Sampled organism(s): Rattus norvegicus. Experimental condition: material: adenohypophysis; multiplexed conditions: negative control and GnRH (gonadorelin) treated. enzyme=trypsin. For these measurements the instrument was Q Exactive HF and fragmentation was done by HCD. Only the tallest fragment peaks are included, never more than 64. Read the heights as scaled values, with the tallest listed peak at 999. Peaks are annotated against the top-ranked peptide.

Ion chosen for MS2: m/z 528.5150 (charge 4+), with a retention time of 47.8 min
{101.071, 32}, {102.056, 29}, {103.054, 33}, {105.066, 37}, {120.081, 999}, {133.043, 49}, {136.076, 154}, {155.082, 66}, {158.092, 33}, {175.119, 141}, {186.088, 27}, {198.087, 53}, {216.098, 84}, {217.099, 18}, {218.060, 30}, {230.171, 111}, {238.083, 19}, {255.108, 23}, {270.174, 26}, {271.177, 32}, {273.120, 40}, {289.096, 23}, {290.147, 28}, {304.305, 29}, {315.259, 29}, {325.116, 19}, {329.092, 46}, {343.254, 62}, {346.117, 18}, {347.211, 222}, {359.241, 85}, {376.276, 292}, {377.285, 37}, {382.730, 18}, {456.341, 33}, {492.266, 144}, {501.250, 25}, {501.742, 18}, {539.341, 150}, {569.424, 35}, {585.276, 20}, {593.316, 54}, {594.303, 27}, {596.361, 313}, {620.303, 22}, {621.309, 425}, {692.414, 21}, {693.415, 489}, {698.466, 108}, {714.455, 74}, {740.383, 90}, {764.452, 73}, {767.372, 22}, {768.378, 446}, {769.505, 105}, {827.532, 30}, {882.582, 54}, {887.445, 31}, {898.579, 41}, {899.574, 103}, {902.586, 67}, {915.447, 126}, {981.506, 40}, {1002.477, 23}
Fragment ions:
120.08	imm F
693.42	y4
768.38	b4
621.31	b3
596.36	y3
376.28	y1
347.21	y4++
136.08	imm Y
539.34	y2
492.27	b2
915.45	b5
230.17	tag ion
740.38	a4
216.10	internal SQ
764.45	y5
155.08	internal PG
593.32	a3
198.09	internal SQ-H2O
133.04	imm C(cam)
273.12	internal SQG
981.51	y7
158.09	internal QG-CO
101.07	imm Q
218.06	internal GC(+57.02)
102.06	imm E
186.09	internal QG
270.17	y2++
255.11	internal SQG-H2O
289.10	internal GC(+57.02)A
1002.48	b6
346.12	internal QGC(+57.02)
382.73	y5++
Best candidate: (+229.16)-FDEFFSQGC(+57.02)APGYK(+229.16)
Confidence: 0.99
Other contenders: none
Modifications: a TMT 6/10/11-plex tag on the N-terminus, carbamidomethylation on C9 and a TMT 6/10/11-plex tag on K14
Molecular formula: C92[13C]8H141N19[15N]2O27S
Mass error: +3.5 ppm
Measured neutral mass: 2110.031 Da